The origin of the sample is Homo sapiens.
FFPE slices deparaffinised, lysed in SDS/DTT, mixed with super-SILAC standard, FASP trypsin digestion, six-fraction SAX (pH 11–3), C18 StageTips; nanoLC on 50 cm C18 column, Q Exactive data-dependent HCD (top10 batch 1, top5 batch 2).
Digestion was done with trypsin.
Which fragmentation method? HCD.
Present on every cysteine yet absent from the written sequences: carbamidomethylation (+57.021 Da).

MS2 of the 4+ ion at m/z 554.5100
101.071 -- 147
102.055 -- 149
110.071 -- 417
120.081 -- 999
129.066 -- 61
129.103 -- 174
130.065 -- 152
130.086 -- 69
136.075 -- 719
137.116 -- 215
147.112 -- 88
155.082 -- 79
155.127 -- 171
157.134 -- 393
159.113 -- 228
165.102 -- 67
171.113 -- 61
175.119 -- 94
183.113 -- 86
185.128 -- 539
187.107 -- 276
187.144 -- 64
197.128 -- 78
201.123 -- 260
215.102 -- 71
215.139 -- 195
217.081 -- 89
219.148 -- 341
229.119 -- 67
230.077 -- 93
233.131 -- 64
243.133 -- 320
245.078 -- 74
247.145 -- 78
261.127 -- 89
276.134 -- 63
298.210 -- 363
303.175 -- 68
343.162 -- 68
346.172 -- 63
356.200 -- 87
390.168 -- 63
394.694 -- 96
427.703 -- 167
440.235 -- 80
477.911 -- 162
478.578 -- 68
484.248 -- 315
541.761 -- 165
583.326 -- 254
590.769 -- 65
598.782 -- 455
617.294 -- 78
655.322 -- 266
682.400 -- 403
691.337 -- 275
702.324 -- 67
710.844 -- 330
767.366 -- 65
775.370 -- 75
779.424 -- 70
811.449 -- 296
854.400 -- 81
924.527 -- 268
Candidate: VFQGTDEQ[Deamidated]LNDLYHNHQR (tentative, 45%); or VFQ[Deamidated]GTDEQLNDLYHNHQR (tentative, 40%); or VFQGTDEQLNDLYHNHQR isolated at M+1 (doubtful, 10%)
Source protein: DNA repair protein RAD50 (RAD50, Q92878) | Position in protein: 296-313 | Species: Homo sapiens
Peaks accounted for (top candidate): y1 = 175.12; y2 = 303.18; y3 = 440.24; y5 = 691.34; y5^2 = 346.17; y6 = 854.40; y6^2 = 427.70; y7^2 = 484.25; y8^2 = 541.76; y9^2 = 598.78; y10^2 = 655.32; b2 = 247.15; y11-18^2 = 710.84; y12-18^2 = 775.37; a2 = 219.15; int DL-28 = 201.12; int Q[Deamidated]L-28 = 215.14; int TD = 217.08; int DL = 229.12; int ND = 230.08; int Q[Deamidated]L = 243.13; int DE = 245.08; int FQ = 276.13; int LND = 343.16; Q immonium = 101.07; E immonium = 102.06; H immonium = 110.07; F immonium = 120.08; Y immonium = 136.08